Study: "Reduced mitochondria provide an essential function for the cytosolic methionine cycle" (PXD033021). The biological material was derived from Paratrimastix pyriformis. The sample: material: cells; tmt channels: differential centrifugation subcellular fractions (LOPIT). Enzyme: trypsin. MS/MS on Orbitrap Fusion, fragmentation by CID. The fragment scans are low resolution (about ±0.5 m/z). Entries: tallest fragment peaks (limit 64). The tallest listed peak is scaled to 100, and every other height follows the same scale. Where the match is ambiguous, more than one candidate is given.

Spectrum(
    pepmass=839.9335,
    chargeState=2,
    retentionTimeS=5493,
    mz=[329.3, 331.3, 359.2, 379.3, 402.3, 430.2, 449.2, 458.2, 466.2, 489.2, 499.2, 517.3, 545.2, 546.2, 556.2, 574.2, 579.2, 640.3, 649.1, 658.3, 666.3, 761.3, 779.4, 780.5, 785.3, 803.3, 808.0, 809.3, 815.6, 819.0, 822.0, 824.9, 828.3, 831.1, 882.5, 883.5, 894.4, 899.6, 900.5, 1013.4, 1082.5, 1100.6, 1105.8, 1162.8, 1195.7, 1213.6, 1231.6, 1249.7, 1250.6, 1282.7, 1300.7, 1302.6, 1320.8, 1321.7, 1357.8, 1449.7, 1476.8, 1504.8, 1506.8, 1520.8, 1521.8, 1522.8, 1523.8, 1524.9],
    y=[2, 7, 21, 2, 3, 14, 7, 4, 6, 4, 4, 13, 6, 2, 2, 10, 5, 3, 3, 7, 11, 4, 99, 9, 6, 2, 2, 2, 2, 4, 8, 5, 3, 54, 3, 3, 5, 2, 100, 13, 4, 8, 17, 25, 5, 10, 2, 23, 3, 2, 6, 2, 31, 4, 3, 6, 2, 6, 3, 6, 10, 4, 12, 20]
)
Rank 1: (+229.16)-EASGPNDISISGFR
Chance of being right: 0.99
Modified residues: a TMT 6/10/11-plex tag on the N-terminus
Formula: C69[13C]4H116N19[15N]O25
Theoretical neutral mass: 1677.8525 Da
Error: -0.0 ppm
Share of listed intensity explained: 82%
Backbone bonds with an ion: 12 of 13
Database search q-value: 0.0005
Source protein: C2H2-type domain-containing protein (PAPYR_4384, A0ABQ8UMF1)
Position in protein: 81-94
Taxon: Paratrimastix pyriformis
Neutral mass: 1677.852 Da
Fragment matches: 331.3 is a1; 359.2 is b1; 379.3 is y3; 402.3 is a2; 430.2 is b2; 449.2 is y4-NH3; 466.2 is y4; 489.2 is a3; 499.2 is b3-H2O; 517.3 is b3; 556.2 is b4-H2O; 574.2 is b4; 579.2 is y5; 666.3 is y6; 779.4 is y7; 780.5 is y7 isotope; 785.3 is b6; 831.1 is parent-H2O++; 882.5 is b7-H2O; 894.4 is y8; 900.5 is b7; 1013.4 is b8; 1082.5 is b9-H2O; 1100.6 is b9; 1105.8 is y10; 1162.8 is y11; 1195.7 is b10-H2O; 1213.6 is b10; 1231.6 is y12-H2O; 1249.7 is y12; 1250.6 is y12 isotope; 1282.7 is b11-H2O; 1300.7 is b11; 1302.6 is y13-H2O; 1320.8 is y13; 1321.7 is y13 isotope; 1357.8 is b12; 1476.8 is a13; 1504.8 is b13